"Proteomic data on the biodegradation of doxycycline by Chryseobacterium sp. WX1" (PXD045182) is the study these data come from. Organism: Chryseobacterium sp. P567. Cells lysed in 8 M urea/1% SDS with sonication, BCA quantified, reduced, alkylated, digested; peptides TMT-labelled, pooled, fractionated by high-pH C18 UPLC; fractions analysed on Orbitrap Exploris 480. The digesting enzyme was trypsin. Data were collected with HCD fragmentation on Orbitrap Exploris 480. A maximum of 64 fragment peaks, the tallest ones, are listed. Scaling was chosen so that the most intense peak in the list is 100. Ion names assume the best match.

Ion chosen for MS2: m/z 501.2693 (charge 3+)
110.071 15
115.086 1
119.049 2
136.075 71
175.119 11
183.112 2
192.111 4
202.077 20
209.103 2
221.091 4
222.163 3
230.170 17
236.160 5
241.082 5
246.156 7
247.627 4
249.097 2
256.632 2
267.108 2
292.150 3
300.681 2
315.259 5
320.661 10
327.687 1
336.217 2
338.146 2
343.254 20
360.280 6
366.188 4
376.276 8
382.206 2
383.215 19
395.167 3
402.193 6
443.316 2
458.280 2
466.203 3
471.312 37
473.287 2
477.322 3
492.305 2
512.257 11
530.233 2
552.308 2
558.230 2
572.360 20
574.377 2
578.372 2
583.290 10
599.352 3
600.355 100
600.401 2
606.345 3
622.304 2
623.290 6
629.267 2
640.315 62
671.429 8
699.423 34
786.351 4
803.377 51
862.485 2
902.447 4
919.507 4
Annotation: 110.071: immonium H | 136.075: immonium Y | 175.119: y1 | 192.111: y3++ | 209.103: int. HA | 221.091: int. YG | 230.170: cleaved tag | 246.156: y2 | 247.627: y4-H2O++ | 249.097: int. EH-H2O | 256.632: y4++ | 267.108: int. EH | 292.150: y5++ | 315.259: a1 | 320.661: y6++ | 338.146: int. AEH | 343.254: b1 | 366.188: y3-NH3 | 383.215: y3 | 395.167: int. GAEH | 402.193: y7++ | 443.316: a2 | 471.312: b2 | 512.257: y4 | 572.360: a3 | 583.290: y5 | 600.355: b3 | 622.304: y6-H2O | 623.290: y6-NH3 | 640.315: y6 | 671.429: a4 | 699.423: b4 | 786.351: y7-NH3 | 803.377: y7 | 862.485: b5 | 902.447: y8 | 919.507: b6
Candidate sequences:
- (+229.16)-IQEVYGAEHAR [high, 99%]
Chemical formula: C63[13C]4H105N18[15N]O20
Monoisotopic mass: 1500.7888 Da
Bonds covered: 10 of 10
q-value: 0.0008
Source protein: inorganic diphosphatase (EU348_21660, A0A411DTH3)
Residues: 177-187
Order not shown by the fragments: none